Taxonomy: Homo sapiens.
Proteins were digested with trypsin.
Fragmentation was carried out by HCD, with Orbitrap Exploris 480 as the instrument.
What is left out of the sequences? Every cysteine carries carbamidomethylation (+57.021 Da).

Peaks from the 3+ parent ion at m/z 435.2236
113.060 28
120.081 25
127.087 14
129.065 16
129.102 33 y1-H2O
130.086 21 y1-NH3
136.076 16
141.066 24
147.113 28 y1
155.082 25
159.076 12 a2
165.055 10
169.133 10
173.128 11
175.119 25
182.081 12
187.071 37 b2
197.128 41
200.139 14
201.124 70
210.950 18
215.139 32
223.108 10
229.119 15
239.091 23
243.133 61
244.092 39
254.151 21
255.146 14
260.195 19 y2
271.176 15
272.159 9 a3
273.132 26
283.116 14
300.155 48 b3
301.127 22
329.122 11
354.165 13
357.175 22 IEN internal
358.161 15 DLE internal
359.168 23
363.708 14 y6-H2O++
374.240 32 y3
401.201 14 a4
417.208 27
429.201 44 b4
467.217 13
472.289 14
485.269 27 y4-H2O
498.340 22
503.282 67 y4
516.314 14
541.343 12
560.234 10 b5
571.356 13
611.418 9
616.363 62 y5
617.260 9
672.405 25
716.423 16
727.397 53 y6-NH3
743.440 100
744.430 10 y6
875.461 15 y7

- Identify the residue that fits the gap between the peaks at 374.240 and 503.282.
  Subtraction gives 129.042, which matches the residue mass of glutamate (E) (129.043).

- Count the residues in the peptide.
  11 residues in total.

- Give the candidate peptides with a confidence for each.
  ADLEMQIENLK [secure, 99%]

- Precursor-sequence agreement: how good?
  From the calculated m/z, 435.2236, an error of 0.0 ppm follows.

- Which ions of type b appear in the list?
  b2, b3, b4 and b5.

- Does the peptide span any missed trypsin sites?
  The peptide contains none.